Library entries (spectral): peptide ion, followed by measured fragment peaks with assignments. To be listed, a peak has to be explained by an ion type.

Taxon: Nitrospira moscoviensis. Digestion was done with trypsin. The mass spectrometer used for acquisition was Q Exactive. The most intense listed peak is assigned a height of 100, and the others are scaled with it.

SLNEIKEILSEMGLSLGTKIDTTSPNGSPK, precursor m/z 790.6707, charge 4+
```
217.082 [26] SE internal
226.156 [34] y2-H2O
228.135 [29] LN internal
229.119 [15] ID internal
230.151 [23] TK internal
240.135 [27] KE-H2O internal
243.135 [26] EI internal
244.093 [43] NE internal
244.166 [100] y2
258.146 [40] KE internal
297.158 [15] b3-H2O
300.160 [16] y6++
302.151 [53] MGL internal
357.177 [18] LNE internal
370.214 [15] y4-H2O
444.212 [37] b4
484.315 [16] IKEI internal
557.297 [15] b5
599.316 [67] y6
686.348 [40] y7
787.401 [19] y8
788.398 [19] y8 isotope
801.925 [35] y16++
802.426 [43] y16++ isotope
814.428 [64] b7
878.450 [18] y18-NH3++
886.979 [34] y18++
888.456 [47] y9
927.519 [48] b8
1003.466 [80] y10
1040.598 [28] b9
1098.556 [19] y11-H2O
1116.548 [60] y11
1256.672 [21] b11
```
Confidence in the match: 99%

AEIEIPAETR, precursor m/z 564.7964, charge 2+
```
86.097 [88] Imm-L/I
102.055 [13] Imm-E
112.087 [10] Imm-R-NH3
158.092 [10] y1-NH3
173.091 [31] a2
175.118 [32] y1
201.086 [83] b2
215.138 [17] EI-CO internal
243.132 [45] EI internal
276.165 [22] y2
287.153 [13] y5++
314.169 [28] b3
443.212 [18] b4
573.296 [100] y5
686.373 [28] y6
815.418 [34] y7
928.497 [11] y8
```
Confidence in the match: 99%